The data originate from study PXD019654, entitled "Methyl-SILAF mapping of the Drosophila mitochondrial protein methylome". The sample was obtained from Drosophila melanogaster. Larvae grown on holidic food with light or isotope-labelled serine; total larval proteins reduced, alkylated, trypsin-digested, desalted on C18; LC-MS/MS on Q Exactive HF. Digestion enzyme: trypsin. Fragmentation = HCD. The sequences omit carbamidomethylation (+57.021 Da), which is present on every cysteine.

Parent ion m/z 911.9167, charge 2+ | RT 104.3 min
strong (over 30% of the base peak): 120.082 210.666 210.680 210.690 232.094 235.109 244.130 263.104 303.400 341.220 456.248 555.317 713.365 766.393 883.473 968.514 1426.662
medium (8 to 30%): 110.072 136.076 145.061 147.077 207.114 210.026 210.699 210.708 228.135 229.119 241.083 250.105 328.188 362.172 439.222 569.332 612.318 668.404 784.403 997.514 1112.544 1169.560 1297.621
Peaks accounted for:
110.072,Imm-H
120.082,Imm-F
145.061,y2-H2O
232.094,y3-H2O
235.109,a2
250.105,y3
263.104,b2
362.172,b3
612.318,b5
713.365,b6
766.393,b7-H2O
784.403,b7
883.473,b8
997.514,b9
1112.544,b10
1169.560,b11
1297.621,b12
1426.662,b13
Top hit: DFVLHTAVNDGQEFSGS, 99%
Formula: C79H115N21O29 | Cleavages seen: 12 of 16 | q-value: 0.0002 | Residues whose order the peaks leave open: D1-F2, L4-H5, S15-S17